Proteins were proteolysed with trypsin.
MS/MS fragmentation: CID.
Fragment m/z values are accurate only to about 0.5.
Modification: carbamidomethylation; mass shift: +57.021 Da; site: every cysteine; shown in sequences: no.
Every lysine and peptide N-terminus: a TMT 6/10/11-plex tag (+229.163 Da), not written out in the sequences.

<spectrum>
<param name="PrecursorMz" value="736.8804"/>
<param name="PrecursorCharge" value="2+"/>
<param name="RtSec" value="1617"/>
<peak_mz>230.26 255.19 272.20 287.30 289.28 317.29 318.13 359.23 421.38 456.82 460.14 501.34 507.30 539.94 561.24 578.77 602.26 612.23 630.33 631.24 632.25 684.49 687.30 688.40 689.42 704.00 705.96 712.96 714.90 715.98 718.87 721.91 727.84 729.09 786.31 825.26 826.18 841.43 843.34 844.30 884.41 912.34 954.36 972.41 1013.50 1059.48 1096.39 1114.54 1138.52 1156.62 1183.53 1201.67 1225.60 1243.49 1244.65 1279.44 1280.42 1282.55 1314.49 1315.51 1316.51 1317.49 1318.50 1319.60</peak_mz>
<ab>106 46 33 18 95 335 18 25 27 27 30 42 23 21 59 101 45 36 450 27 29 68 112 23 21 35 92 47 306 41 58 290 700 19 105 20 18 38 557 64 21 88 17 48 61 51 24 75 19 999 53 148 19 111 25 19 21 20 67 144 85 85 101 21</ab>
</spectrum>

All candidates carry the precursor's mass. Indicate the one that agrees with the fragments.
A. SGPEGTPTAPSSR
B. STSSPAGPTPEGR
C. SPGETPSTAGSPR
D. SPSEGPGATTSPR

Choose D, SPSEGPGATTSPR. The number of matched b and y ions is 5 for A, 5 for B, 9 for C and 21 for D.

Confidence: 0.99
Fragment matches:
mz,ion
255.19,y2-NH3
272.20,y2
289.28,a1
317.29,b1
359.23,y3
460.14,y4
501.34,b3
561.24,y5
578.77,y12(2+)
602.26,a4
612.23,b4-H2O
630.33,b4
631.24,b4 M+1
632.25,y6
687.30,b5
688.40,b5 M+1
727.84,precursor-H2O(2+)
786.31,y8
841.43,b7
843.34,y9
844.30,y9 M+1
884.41,a8
912.34,b8
972.41,y10
1013.50,b9
1059.48,y11
1096.39,b10-H2O
1114.54,b10
1138.52,y12-H2O
1156.62,y12
1183.53,b11-H2O
1201.67,b11